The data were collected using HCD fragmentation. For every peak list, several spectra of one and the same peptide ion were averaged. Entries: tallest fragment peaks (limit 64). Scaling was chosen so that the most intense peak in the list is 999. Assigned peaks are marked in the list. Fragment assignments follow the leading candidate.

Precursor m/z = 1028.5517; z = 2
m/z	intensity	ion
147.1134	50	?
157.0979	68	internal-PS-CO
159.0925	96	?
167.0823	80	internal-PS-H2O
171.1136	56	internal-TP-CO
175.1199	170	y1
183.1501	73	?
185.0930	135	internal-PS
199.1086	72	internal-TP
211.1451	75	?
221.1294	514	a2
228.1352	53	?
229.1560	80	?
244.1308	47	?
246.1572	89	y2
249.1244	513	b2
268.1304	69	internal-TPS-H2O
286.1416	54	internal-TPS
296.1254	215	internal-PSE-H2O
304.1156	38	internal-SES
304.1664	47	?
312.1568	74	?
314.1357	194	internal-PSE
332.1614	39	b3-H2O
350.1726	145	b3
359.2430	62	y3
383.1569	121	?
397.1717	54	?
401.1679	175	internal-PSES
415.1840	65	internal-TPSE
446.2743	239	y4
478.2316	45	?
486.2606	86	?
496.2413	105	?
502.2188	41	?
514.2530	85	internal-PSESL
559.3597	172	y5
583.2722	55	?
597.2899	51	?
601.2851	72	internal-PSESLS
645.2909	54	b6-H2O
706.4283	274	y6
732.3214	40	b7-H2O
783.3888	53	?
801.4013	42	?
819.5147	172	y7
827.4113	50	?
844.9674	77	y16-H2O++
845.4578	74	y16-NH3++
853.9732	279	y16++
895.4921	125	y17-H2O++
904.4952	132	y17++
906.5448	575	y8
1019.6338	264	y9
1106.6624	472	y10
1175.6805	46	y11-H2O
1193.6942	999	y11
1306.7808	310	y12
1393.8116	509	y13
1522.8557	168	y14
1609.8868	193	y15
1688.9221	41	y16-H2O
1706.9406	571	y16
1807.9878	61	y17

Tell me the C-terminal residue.
That is arginine (R).

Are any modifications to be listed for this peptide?
No, nothing to report.

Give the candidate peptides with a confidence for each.
TFTPSESLSSLSLFLSLAR 99%